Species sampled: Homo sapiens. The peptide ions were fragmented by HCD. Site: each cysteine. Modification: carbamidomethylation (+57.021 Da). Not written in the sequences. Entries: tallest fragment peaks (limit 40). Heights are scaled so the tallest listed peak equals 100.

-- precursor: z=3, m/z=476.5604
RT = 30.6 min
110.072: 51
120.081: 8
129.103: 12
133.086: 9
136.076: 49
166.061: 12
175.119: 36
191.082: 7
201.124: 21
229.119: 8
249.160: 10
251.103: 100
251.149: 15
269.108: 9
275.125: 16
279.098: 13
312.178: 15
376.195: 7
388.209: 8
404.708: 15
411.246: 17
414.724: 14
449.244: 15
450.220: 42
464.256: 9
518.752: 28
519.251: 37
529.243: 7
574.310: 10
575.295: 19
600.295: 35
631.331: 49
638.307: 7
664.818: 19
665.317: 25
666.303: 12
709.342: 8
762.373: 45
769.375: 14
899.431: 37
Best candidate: DYIHHMGYVHR, secure
Mods: none
Chemical formula: C64H90N20O16S
Calculated mass: 1426.6564 Da
Mass error: +2.1 ppm
Explained intensity: 72%
Bond coverage: 9 of 10
Source protein: STE20-related kinase adapter protein alpha (STRADA, Q7RTN6)
Location: 184-194
Observed mass: 1426.659 Da
Order not fixed by the main ion series: D1-Y2
Marked peaks: 175.119 y1, 312.178 y2, 411.246 y3, 574.310 y4, 631.331 y5, 762.373 y6, 899.431 y7, 450.220 y7²⁺, 518.752 y8²⁺, 575.295 y9²⁺, 279.098 b2, 529.243 b4, 666.303 b5, 251.103 a2, 638.307 a5, 251.149 int(IH), 269.108 int(HM), 275.125 int(HH), 388.209 int(IHH), 519.251 int(IHHM), 110.072 immonium H, 136.076 immonium Y